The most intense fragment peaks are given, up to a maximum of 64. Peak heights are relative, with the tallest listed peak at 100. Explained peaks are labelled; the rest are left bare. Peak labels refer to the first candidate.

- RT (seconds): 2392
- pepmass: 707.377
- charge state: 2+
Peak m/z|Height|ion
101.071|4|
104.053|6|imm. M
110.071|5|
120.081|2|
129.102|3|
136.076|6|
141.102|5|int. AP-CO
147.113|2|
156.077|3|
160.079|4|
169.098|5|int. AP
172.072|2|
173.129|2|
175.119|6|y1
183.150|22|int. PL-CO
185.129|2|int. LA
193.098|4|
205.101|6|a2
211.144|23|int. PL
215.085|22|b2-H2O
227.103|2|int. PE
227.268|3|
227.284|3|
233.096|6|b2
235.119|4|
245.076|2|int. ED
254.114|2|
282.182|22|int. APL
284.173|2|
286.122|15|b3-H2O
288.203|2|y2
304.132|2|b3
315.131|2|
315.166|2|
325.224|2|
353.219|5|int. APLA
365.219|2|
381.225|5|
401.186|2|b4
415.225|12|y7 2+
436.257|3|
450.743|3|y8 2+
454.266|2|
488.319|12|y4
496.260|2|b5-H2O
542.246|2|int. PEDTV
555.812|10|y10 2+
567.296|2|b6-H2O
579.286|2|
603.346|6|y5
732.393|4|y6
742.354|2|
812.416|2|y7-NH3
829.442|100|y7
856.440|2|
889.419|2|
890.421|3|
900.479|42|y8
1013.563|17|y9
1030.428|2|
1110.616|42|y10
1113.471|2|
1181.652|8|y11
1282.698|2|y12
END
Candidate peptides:
  MTAPLAPEDTVIR | 99%
Formula: C61H104N16O20S
Calculated mass: 1412.7334 Da
Bond coverage: 11 of 12
Neutral mass: 1412.739 Da
Order taken from the database: T10-V11

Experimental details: Digest: trypsin. Fragmentation = HCD.